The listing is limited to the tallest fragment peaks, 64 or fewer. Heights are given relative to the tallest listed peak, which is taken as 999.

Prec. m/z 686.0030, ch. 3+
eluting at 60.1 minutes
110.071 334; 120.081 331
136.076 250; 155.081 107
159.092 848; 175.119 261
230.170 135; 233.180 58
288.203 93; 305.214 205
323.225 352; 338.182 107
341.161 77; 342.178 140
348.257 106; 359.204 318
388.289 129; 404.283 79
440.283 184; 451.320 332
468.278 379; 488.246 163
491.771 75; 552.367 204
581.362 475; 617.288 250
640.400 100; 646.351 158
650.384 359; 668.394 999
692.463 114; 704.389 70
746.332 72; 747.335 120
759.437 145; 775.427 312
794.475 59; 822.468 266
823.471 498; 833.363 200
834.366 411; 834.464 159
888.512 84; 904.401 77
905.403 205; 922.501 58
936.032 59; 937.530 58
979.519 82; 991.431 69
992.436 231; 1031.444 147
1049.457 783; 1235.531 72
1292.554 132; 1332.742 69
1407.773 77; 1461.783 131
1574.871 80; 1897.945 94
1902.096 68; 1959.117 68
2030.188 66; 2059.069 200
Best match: [TMTpro]-YLSPGWGSASEEEPSR (0.99)
Mods: a TMTpro tag on the N-terminus
Monoisotopic mass: 2054.9870 Da
Error: +0.1 ppm
Explained intensity: 45%
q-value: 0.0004
From protein: La ribonucleoprotein domain family, member 6 (Predicted) (Larp6, A6J549)
Precursor neutral mass: 2054.987 Da
What each peak is: 668.394 [b3], 159.092 [immonium W], 581.362 [b2], 468.278 [b1], 650.384 [b3-H2O], 359.204 [y3], 822.468 [b5], 175.119 [y1], 617.288 [y5], 136.076 [immonium Y], 305.214 [cleaved tag], 833.363 [y7], 440.283 [a1], 488.246 [y4], 342.178 [y3-NH3], 155.081 [int PG], 640.400 [a3], 904.401 [y8], 341.161 [int PGW], 746.332 [y6], 991.431 [y9], 794.475 [a5]

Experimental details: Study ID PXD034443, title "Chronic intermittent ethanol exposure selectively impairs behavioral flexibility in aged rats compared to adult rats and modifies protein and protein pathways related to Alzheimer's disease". Species sampled: Rattus norvegicus. Recorded for this sample: material: hippocampus; time: young adult (8 weeks old at start); tmt mix: ethanol gavage and water gavage rats; fraction: 23. The digesting enzyme was trypsin. Mass spectrometer: Q Exactive HF.